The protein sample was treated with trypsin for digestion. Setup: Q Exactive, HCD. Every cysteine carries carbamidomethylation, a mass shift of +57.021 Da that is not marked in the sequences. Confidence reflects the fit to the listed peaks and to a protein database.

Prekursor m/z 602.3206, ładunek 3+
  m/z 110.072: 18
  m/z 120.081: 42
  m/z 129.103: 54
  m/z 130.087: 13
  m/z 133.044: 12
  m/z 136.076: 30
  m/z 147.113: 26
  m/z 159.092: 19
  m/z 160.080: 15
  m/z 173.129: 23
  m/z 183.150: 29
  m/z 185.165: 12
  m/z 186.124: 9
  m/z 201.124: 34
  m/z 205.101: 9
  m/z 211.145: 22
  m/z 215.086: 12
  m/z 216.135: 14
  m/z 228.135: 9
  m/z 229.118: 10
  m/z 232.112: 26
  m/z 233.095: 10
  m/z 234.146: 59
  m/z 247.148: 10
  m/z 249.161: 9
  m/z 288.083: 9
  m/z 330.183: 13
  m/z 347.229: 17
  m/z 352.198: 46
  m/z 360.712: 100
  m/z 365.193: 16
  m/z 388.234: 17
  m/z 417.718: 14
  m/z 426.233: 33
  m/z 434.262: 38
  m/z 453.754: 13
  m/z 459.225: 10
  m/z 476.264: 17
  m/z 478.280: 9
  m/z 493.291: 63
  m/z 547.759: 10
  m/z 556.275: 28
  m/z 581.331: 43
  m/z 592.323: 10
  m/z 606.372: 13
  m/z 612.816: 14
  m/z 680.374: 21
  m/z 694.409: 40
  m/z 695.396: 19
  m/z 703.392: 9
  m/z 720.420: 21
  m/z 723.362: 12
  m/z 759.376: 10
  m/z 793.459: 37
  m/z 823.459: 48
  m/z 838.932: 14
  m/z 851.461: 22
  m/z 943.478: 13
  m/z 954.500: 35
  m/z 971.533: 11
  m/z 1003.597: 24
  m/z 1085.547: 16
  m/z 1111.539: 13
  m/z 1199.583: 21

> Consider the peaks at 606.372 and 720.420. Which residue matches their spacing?
Delta = 114.048; match: asparagine (N) (residue mass 114.043).

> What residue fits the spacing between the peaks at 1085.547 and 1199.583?
Between the peaks lies a gap of 114.036, matching asparagine (N), for which the residue mass is 114.043.

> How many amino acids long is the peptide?
Its length is 16 residues.

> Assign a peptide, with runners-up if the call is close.
1. KGLGHINMMELFSISK	high, 99%

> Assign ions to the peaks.
110.072 imm(H)
120.081 imm(F)
129.103 y1-H2O
130.087 y1-NH3
147.113 y1
173.129 internal SI-CO
186.124 b2
201.124 internal SI
216.135 y2-H2O
228.135 internal IN
234.146 y2
247.148 b5 2+
347.229 y3
352.198 b7-NH3 2+
360.712 b7 2+
365.193 internal HIN
417.718 b8-NH3 2+
426.233 b8 2+
434.262 y4
476.264 b5-NH3
493.291 b5
547.759 b10-NH3 2+
556.275 b10 2+
581.331 y5
606.372 b6
612.816 b11 2+
703.392 b7-NH3
720.420 b7
823.459 y7
838.932 y15 2+
851.461 b8
954.500 y8
1085.547 y9
1111.539 b10
1199.583 y10